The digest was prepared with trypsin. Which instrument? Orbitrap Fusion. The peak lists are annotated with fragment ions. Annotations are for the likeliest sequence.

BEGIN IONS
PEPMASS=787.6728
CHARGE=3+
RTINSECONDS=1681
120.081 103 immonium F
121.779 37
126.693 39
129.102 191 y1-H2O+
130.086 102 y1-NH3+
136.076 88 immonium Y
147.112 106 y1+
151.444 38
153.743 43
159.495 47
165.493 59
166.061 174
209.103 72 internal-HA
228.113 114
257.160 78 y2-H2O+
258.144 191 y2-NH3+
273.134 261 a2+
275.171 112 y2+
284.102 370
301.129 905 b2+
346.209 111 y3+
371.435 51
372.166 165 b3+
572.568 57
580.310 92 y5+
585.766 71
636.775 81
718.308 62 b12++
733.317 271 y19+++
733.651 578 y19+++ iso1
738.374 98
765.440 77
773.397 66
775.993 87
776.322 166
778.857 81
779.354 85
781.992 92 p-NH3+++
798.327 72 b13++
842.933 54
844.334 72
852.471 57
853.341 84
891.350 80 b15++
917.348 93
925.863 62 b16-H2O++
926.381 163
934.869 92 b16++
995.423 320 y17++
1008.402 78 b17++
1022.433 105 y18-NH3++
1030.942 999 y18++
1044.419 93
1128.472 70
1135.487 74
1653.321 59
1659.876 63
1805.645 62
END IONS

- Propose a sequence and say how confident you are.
  1. YHAGERPYVC[+57.0215]SDC[+57.0215]GESFAQK - confident